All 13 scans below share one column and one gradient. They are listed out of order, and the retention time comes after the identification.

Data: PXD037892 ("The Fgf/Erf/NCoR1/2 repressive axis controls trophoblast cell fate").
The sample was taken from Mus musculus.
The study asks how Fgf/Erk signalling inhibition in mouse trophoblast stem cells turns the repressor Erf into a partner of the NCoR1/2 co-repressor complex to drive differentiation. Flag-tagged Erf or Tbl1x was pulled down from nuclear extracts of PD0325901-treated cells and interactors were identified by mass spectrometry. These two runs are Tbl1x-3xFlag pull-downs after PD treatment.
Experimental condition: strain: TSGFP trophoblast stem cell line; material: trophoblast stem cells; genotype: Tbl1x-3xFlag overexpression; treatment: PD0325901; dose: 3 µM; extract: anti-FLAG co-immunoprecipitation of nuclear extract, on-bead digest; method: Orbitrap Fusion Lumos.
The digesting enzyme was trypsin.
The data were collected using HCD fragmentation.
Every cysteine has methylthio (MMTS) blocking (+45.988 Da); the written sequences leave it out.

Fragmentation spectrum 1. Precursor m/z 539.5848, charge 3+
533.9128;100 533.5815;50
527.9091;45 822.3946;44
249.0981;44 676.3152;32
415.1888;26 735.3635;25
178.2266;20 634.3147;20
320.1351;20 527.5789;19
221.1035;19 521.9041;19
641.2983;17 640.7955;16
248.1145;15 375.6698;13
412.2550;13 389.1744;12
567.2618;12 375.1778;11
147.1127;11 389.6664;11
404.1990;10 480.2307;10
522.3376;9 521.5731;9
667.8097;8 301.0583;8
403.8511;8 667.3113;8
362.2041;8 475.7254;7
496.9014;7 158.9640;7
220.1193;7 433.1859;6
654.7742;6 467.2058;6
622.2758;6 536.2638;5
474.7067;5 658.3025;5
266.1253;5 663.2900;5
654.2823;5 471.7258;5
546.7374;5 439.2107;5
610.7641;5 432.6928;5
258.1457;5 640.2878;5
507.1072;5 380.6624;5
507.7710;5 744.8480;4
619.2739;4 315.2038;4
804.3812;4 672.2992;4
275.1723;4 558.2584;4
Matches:
- QHAFSSHSTGSQSQK 99%
Explained peaks:
y_1 147.1127
b_2-H2O 248.1145
b_2-NH3 249.0981
y_2-NH3 258.1457
b_2 266.1253
y_2 275.1723
b_3-NH3 320.1351
y_3 362.2041
b_7-H2O²⁺ 389.1744
b_7-NH3²⁺ 389.6664
b_8-H2O²⁺ 432.6928
b_8-NH3²⁺ 433.1859
b_4-NH3 467.2058
y_9²⁺ 480.2307
y_14³⁺ 496.9014
precursor-H2O³⁺ 533.5815
precursor-NH3³⁺ 533.9128
y_11-H2O²⁺ 558.2584
y_11²⁺ 567.2618
b_12-H2O²⁺ 619.2739
y_6 634.3147
b_6-H2O 640.2878
y_12²⁺ 640.7955
y_12²⁺ iso1 641.2983
y_13-H2O²⁺ 667.3113
y_13-NH3²⁺ 667.8097
y_13²⁺ 676.3152
y_7 735.3635
y_14²⁺ 744.8480
y_8-H2O 804.3812
y_8 822.3946
tR = 11.4 min

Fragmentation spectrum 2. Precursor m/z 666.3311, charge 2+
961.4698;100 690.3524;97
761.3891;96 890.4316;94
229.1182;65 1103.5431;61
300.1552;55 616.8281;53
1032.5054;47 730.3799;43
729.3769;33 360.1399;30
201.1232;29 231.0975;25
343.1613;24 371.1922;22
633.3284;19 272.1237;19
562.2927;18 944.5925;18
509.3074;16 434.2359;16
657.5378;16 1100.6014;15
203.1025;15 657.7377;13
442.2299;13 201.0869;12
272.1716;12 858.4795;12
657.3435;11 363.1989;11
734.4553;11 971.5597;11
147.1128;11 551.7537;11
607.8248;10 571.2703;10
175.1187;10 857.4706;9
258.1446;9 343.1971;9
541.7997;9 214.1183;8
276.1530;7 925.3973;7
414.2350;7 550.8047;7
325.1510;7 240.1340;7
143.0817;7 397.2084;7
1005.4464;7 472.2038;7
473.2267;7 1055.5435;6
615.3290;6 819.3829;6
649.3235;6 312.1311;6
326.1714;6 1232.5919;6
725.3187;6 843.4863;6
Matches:
- VEAAAEAGAQASTR 99%
Explained peaks:
internal AA 143.0817
y_1 175.1187
internal EA 201.0869
a_2 201.1232
internal AAA 214.1183
b_2 229.1182
internal EAA 272.1237
b_3 300.1552
internal EAAA 343.1613
a_4 343.1971
y_3 363.1989
b_4 371.1922
a_5 414.2350
y_4 434.2359
b_5 442.2299
y_5 562.2927
b_6 571.2703
y_6 633.3284
y_7 690.3524
y_8 761.3891
y_9 890.4316
y_10 961.4698
y_11 1032.5054
y_12 1103.5431
y_13 1232.5919
Likely co-fragmented peptide: TEELKPQVEEK, charge 2, m/z 665.35; its peaks: y_1 147.1128, b_2 231.0975, y_2 276.1530, b_3 360.1399, b_4 473.2267, y_6 729.3769, y_7 857.4706
tR = 38.1 min

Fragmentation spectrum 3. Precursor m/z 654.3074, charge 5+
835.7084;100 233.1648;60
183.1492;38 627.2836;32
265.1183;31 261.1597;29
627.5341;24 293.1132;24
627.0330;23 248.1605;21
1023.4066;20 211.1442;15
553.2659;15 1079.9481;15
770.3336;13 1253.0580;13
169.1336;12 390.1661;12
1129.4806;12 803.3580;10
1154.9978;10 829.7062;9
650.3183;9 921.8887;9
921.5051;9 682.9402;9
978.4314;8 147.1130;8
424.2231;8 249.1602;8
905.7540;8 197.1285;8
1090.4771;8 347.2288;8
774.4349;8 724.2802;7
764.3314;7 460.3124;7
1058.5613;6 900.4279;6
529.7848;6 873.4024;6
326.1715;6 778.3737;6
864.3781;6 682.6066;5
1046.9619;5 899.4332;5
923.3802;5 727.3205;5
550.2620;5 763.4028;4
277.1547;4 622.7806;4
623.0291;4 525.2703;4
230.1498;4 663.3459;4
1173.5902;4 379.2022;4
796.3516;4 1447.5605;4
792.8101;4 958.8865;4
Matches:
- FLYEPLPVESHLDHCMHDHFNAEIVTK 99%
Explained peaks:
y_1 147.1130
internal PV-CO 169.1336
internal PL-CO 183.1492
internal PV 197.1285
internal PL 211.1442
y_2-H2O 230.1498
a_2 233.1648
y_2 248.1605
internal LY-CO 249.1602
b_2 261.1597
internal YE-CO 265.1183
internal LY 277.1547
internal YE 293.1132
internal PVE 326.1715
y_3 347.2288
internal YEP 390.1661
b_3 424.2231
y_4 460.3124
a_4 525.2703
y_9²⁺ 529.7848
internal PVESH 550.2620
b_4 553.2659
b_5 650.3183
internal PVESHL 663.3459
y_18³⁺ 727.3205
b_6 763.4028
y_19³⁺ 770.3336
y_7 774.4349
y_20³⁺ 803.3580
y_21³⁺ 835.7084
y_14²⁺ 864.3781
y_22³⁺ 873.4024
y_23³⁺ 905.7540
y_8 921.5051
y_15²⁺ 921.8887
y_16²⁺ 978.4314
y_17²⁺ 1046.9619
y_9 1058.5613
y_18²⁺ 1090.4771
y_19²⁺ 1154.9978
y_10 1173.5902
y_21²⁺ 1253.0580
tR = 138.9 min

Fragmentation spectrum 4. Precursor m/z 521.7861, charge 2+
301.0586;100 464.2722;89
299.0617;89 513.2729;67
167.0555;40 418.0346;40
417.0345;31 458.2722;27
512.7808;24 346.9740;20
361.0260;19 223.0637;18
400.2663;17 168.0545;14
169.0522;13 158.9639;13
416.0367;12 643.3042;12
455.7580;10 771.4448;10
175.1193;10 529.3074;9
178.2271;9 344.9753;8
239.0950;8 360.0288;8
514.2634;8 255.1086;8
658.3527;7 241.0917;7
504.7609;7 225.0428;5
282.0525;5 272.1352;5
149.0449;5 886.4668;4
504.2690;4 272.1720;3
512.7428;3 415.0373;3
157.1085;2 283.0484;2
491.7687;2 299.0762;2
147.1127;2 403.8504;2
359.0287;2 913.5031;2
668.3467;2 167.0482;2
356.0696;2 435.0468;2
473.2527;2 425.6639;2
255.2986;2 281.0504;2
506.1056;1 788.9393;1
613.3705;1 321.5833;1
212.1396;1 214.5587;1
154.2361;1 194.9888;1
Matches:
- DRIEEKPR 99%
Explained peaks:
y_1-H2O 157.1085
y_1 175.1193
b_2-NH3 255.1086
b_2 272.1352
y_2 272.1720
y_3 400.2663
y_7-NH3²⁺ 455.7580
y_7²⁺ 464.2722
precursor-H2O²⁺ 512.7808
precursor-NH3²⁺ 513.2729
b_4 514.2634
y_4 529.3074
b_5 643.3042
y_5 658.3527
tR = 12.7 min

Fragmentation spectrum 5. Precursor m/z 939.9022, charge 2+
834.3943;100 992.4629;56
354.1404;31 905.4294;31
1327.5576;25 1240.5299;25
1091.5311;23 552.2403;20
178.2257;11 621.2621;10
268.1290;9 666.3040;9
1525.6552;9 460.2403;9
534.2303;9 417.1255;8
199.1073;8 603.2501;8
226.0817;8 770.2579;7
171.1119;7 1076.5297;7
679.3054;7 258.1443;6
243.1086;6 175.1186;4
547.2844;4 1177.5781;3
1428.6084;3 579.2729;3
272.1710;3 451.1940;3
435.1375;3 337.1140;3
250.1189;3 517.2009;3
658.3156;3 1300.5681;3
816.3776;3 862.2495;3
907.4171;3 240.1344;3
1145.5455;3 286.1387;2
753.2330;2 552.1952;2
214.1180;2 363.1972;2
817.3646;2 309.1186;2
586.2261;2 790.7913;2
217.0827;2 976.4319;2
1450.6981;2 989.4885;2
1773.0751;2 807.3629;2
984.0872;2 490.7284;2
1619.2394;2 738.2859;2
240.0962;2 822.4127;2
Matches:
- [-17.0265]-QNQPTSCVSAPASSETSR 99%
Explained peaks:
internal PT-CO 171.1119
y_1 175.1186
internal PT 199.1073
internal SE 217.0827
b_2 226.0817
internal APA 240.1344
internal NQ 243.1086
internal VSA 258.1443
internal PTS-H2O 268.1290
internal PTS 286.1387
b_3-NH3 337.1140
b_3 354.1404
y_3 363.1972
internal PTSC 435.1375
b_4 451.1940
b_5-H2O 534.2303
b_5 552.2403
y_5 579.2729
b_6-H2O 621.2621
y_6 666.3040
b_7-H2O 770.2579
y_8-H2O 816.3776
y_8-NH3 817.3646
y_8 834.3943
y_9 905.4294
y_10 992.4629
y_11 1091.5311
y_12 1240.5299
y_13 1327.5576
y_14 1428.6084
y_15 1525.6552
Likely co-fragmented peptide: VGGLQGSDSLNIQQNQTSGGSLQGSQQK, charge 3, m/z 939.46; its peaks: b_3 214.1180, y_5 547.2844, y_11 1076.5297, y_12 1177.5781
tR = 94.4 min

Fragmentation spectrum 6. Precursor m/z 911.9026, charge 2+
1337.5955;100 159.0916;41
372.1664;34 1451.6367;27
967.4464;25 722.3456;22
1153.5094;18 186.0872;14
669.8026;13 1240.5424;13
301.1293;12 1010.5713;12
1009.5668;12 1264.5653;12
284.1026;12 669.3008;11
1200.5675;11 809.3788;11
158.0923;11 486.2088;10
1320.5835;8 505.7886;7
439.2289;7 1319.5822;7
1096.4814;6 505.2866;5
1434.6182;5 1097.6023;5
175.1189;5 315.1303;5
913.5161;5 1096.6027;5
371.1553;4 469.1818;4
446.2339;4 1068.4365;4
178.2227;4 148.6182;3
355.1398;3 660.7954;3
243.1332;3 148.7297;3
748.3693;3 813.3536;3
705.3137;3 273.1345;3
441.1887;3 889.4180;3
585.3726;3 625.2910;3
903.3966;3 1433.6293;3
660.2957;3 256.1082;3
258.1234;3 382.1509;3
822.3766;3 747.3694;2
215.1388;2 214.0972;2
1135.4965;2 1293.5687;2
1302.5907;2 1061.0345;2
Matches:
- NAWNPSGEGTSPGETYR 99%
Explained peaks:
a_2 158.0923
W immonium 159.0916
y_1 175.1189
b_2 186.0872
internal AW 258.1234
internal WN-CO 273.1345
internal WN 301.1293
b_3-NH3 355.1398
internal PSGE 371.1553
b_3 372.1664
y_3 439.2289
b_4-NH3 469.1818
b_4 486.2088
y_5 625.2910
y_13-H2O²⁺ 660.2957
y_13-H2O²⁺ iso1 660.7954
y_13²⁺ 669.3008
y_13²⁺ iso1 669.8026
y_6-NH3 705.3137
y_6 722.3456
y_7 809.3788
precursor-NH3²⁺ 903.3966
y_9 967.4464
y_10 1096.4814
y_11-H2O 1135.4965
y_11 1153.5094
y_12 1240.5424
y_13-H2O 1319.5822
y_13-H2O iso1 1320.5835
y_13 1337.5955
y_14-H2O 1433.6293
y_14-NH3 1434.6182
y_14 1451.6367
tR = 82.2 min

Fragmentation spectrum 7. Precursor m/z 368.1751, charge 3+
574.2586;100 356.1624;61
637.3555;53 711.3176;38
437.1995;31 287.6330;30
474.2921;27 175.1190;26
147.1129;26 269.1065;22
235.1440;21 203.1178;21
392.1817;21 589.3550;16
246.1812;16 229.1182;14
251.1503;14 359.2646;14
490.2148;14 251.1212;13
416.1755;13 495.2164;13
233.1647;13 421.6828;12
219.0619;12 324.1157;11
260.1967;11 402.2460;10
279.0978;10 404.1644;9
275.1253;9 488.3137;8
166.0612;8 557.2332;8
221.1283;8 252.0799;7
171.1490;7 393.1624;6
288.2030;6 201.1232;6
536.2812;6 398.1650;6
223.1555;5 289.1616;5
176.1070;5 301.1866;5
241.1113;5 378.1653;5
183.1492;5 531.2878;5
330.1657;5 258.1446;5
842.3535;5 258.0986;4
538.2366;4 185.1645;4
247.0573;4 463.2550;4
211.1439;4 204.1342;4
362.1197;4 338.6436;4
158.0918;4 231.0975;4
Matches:
- IFMHHLCR 99%
Explained peaks:
y_1-NH3 158.0918
y_1 175.1190
a_2 233.1647
y_4²⁺ 287.6330
y_2 324.1157
y_5²⁺ 356.1624
internal FMH 416.1755
y_6²⁺ 421.6828
y_3 437.1995
y_7²⁺ 495.2164
y_4-NH3 557.2332
y_4 574.2586
y_5 711.3176
y_6 842.3535
tR = 61.8 min

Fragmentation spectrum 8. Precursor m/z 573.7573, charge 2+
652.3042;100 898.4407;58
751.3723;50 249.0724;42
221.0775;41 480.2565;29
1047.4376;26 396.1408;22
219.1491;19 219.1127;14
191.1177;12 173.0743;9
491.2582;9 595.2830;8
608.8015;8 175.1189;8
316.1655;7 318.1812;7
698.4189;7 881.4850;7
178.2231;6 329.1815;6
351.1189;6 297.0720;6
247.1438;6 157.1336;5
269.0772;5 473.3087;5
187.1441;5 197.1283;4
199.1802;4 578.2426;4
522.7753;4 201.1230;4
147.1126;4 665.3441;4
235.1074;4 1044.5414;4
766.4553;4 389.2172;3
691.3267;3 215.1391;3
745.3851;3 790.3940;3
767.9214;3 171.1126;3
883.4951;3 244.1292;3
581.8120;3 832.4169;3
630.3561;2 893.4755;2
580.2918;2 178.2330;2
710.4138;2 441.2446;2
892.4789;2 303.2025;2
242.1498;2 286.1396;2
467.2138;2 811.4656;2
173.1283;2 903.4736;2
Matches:
- VCFVGDGFTR 99%
Explained peaks:
y_1 175.1189
internal FV-CO 219.1491
a_2 221.0775
internal FV 247.1438
b_2 249.0724
internal CF-CO 269.0772
internal CF 297.0720
b_3 396.1408
y_4 480.2565
y_5 595.2830
y_6 652.3042
y_7 751.3723
y_8 898.4407
y_9 1047.4376
tR = 124.1 min

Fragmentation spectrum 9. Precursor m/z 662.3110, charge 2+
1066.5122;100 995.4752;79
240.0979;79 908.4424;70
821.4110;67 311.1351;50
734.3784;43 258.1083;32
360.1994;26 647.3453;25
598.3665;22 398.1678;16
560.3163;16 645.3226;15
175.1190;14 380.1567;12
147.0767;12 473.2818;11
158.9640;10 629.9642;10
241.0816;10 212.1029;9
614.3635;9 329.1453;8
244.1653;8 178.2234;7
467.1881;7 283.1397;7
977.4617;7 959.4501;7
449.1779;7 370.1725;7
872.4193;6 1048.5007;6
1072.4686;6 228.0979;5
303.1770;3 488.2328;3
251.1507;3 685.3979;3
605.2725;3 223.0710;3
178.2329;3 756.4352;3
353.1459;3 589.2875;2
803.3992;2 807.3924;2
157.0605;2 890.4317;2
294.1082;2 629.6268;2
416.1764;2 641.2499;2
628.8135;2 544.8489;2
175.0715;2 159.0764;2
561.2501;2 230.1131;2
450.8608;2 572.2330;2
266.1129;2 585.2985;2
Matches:
- EQASSSSSSLGQR 99%
Explained peaks:
internal SS-CO 147.0767
internal SS-H2O 157.0605
internal AS 159.0764
internal SS 175.0715
y_1 175.1190
a_2 230.1131
b_2-H2O 240.0979
b_2-NH3 241.0816
b_2 258.1083
y_2 303.1770
b_3-H2O 311.1351
b_3 329.1453
y_3 360.1994
b_4-H2O 398.1678
b_4 416.1764
y_4 473.2818
y_5 560.3163
b_6-H2O 572.2330
y_6 647.3453
y_7 734.3784
y_8-H2O 803.3992
y_8 821.4110
y_9-H2O 890.4317
y_9 908.4424
y_10-H2O 977.4617
y_10 995.4752
y_11-H2O 1048.5007
y_11 1066.5122
tR = 25.0 min

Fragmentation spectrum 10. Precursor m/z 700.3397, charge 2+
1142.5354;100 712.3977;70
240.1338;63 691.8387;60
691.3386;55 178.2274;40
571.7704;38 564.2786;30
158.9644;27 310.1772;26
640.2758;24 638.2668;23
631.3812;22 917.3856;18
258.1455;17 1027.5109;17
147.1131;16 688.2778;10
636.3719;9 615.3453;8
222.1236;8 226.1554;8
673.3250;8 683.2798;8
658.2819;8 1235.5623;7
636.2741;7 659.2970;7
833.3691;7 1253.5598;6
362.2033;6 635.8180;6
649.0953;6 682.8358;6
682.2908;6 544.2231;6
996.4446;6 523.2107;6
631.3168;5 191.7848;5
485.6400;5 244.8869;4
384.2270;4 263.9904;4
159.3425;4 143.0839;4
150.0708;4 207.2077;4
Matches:
- EKDGEEPPGVSQK 95%
Explained peaks:
y_1 147.1131
b_2-H2O 240.1338
b_2 258.1455
y_3 362.2033
y_11²⁺ 571.7704
y_6 615.3453
y_12²⁺ 635.8180
b_6 688.2778
precursor-H2O²⁺ 691.3386
precursor-H2O²⁺ iso1 691.8387
y_7 712.3977
y_10 1027.5109
y_11 1142.5354
b_12-H2O 1235.5623
b_12 1253.5598
tR = 26.5 min

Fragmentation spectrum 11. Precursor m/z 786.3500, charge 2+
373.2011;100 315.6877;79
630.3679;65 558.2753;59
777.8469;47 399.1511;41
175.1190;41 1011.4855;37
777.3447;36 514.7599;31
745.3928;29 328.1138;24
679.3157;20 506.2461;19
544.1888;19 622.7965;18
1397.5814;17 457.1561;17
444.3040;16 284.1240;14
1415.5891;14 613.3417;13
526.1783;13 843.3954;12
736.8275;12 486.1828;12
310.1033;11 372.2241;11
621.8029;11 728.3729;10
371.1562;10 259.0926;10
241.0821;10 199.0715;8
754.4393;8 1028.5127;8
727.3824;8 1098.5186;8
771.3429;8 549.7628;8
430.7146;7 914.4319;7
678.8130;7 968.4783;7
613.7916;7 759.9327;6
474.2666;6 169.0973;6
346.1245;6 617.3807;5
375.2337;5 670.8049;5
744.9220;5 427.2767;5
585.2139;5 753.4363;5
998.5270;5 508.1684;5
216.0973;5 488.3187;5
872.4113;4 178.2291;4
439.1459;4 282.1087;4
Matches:
- [-17.0265]-QSEESPADDGELRR 99%
Explained peaks:
internal PA 169.0973
y_1 175.1190
b_2 199.0715
internal EE-H2O 241.0821
internal EE 259.0926
internal PAD 284.1240
b_3-H2O 310.1033
b_3 328.1138
internal SEE 346.1245
internal SPAD 371.1562
internal PADD 399.1511
y_3-NH3 427.2767
y_7²⁺ 430.7146
b_4-H2O 439.1459
y_3 444.3040
b_4 457.1561
y_9-NH3²⁺ 506.2461
y_9²⁺ 514.7599
b_5-H2O 526.1783
b_5 544.1888
y_10-NH3²⁺ 549.7628
y_10²⁺ 558.2753
internal PADDGE 585.2139
y_5-NH3 613.3417
y_11-H2O²⁺ 613.7916
y_11²⁺ 622.7965
y_5 630.3679
y_6-H2O 727.3824
y_6-NH3 728.3729
y_6 745.3928
precursor-H2O²⁺ 777.3447
precursor-H2O²⁺ iso1 777.8469
y_7-NH3 843.3954
y_8-NH3 914.4319
y_9-NH3 1011.4855
y_9 1028.5127
y_10-NH3 1098.5186
b_13 1397.5814
tR = 61.4 min

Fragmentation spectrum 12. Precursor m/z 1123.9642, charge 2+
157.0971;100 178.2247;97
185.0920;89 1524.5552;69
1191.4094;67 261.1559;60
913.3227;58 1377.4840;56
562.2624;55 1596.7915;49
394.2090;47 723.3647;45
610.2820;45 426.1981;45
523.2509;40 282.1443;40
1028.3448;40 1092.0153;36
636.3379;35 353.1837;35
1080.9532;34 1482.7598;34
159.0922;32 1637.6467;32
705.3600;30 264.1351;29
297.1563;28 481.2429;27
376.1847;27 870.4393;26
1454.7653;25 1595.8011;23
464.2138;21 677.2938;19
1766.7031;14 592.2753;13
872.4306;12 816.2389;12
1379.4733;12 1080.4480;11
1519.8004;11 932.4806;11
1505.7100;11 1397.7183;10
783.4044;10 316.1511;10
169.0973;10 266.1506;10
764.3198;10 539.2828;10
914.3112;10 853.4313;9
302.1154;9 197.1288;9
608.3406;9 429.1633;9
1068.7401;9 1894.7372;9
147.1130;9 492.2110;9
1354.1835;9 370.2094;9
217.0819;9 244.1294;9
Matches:
- SPPAQEIFWYDCSDWDNK 99%
Explained peaks:
y_1 147.1130
a_2 157.0971
W immonium 159.0922
internal PA 169.0973
b_2 185.0920
y_2-NH3 244.1294
y_2 261.1559
b_3-H2O 264.1351
internal PPA 266.1506
b_3 282.1443
internal PAQ 297.1563
internal DW 302.1154
b_4 353.1837
y_3 376.1847
internal PPAQ 394.2090
internal PAQE 426.1981
b_5-NH3 464.2138
b_5 481.2429
internal PPAQE 523.2509
internal PAQEI 539.2828
y_4 562.2624
b_6-H2O 592.2753
b_6 610.2820
internal PPAQEI 636.3379
y_5 677.2938
b_7-H2O 705.3600
b_7 723.3647
y_6 764.3198
b_8 870.4393
y_7 913.3227
y_8 1028.3448
y_17²⁺ 1080.4480
y_9 1191.4094
y_10 1377.4840
y_11 1524.5552
y_12 1637.6467
y_13 1766.7031
y_14 1894.7372
tR = 179.9 min

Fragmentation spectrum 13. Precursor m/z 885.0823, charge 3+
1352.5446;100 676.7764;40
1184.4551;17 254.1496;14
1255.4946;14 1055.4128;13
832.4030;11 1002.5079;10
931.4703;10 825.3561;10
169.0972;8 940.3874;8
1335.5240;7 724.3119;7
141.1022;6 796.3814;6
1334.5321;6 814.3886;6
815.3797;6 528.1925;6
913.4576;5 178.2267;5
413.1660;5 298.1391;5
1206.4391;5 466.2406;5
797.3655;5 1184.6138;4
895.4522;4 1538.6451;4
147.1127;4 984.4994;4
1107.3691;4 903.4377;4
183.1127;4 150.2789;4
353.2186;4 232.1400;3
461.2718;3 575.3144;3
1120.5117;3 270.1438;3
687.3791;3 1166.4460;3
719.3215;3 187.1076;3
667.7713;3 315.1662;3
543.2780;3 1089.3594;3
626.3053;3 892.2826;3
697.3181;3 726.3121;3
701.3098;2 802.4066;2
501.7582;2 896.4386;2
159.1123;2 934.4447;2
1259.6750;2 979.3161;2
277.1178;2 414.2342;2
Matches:
- VSTTENSLVALSVPAEDDTCNSQVK 99%
Explained peaks:
y_1 147.1127
a_2 159.1123
b_2-H2O 169.0972
b_2 187.1076
b_3-H2O 270.1438
internal PAE 298.1391
internal NSL 315.1662
internal PAED 413.1660
internal NSLV 414.2342
y_4 461.2718
internal PAEDD 528.1925
y_5 575.3144
y_12-H2O²⁺ 667.7713
y_12²⁺ 676.7764
b_7-H2O 701.3098
b_7 719.3215
y_6 724.3119
y_13²⁺ 726.3121
b_8-H2O 814.3886
b_8-NH3 815.3797
y_7 825.3561
b_8 832.4030
b_9-H2O 913.4576
b_9 931.4703
y_8 940.3874
b_10-H2O 984.4994
b_10 1002.5079
y_9 1055.4128
y_10-H2O 1166.4460
y_10 1184.4551
b_12-H2O 1184.6138
y_11 1255.4946
y_12-H2O 1334.5321
y_12-NH3 1335.5240
y_12 1352.5446
y_14 1538.6451
tR = 136.6 min